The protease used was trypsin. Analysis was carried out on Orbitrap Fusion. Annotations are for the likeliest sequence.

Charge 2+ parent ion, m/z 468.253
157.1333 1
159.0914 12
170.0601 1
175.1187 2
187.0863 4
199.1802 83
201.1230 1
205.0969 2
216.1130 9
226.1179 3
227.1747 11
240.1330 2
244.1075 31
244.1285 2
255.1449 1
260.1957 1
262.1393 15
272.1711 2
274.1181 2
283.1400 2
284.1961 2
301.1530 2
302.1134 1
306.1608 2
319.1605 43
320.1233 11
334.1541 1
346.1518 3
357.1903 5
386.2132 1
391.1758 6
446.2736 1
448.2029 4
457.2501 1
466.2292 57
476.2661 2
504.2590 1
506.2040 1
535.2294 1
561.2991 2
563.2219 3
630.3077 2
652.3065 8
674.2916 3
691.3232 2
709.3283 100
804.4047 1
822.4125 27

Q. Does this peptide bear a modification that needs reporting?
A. No reportable modification.

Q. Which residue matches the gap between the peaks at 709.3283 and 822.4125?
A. The residue mass of leucine or isoleucine (L/I) is 113.0841, which matches the gap of 113.0842.

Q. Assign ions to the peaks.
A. 262.1393 -> y2 | 319.1605 -> y3 | 466.2292 -> y4 | 652.3065 -> y5 | 709.3283 -> y6 | 822.4125 -> y7 | 227.1747 -> b2 | 284.1961 -> b3 | 244.1285 -> y2-H2O | 301.1530 -> y3-H2O | 691.3232 -> y6-H2O | 804.4047 -> y7-H2O | 199.1802 -> a2 | 205.0969 -> internal FG | 216.1130 -> internal GW-CO | 244.1075 -> internal GW | 306.1608 -> internal WF-CO | 320.1233 -> internal FGD | 334.1541 -> internal WF | 357.1903 -> internal IGW | 391.1758 -> internal GWF | 504.2590 -> internal IGWF | 506.2040 -> internal WFGD | 159.0914 -> imm W

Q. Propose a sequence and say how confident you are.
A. IIGWFGDK
Confidence: 99%
Alternative assignments: none close

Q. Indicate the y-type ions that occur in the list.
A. y2, y3, y4, y5, y6 and y7.

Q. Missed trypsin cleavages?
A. Count: 0.